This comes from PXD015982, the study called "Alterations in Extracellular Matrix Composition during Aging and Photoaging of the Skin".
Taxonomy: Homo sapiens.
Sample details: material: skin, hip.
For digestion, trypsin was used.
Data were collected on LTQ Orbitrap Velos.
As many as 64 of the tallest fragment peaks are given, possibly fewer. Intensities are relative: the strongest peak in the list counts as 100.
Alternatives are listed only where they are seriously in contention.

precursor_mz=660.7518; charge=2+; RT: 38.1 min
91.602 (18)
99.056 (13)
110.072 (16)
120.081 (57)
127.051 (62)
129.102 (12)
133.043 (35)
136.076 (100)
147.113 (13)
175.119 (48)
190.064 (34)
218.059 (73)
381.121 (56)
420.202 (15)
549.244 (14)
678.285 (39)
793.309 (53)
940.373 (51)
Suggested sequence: C[Carbamidomethyl]GYFDEEMNR
Estimated confidence: 99%
Molecular formula: C54H77N15O20S2
Theoretical neutral mass: 1319.4911 Da
Precursor mass error: -1.5 ppm
Bonds covered: 7 of 9
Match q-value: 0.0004
Observed mass: 1319.489 Da
Annotation: 175.119 = y1 | 420.202 = y3 | 549.244 = y4 | 678.285 = y5 | 793.309 = y6 | 940.373 = y7 | 218.059 = b2 | 381.121 = b3 | 133.043 = a1 | 190.064 = a2 | 120.081 = immonium F | 136.076 = immonium Y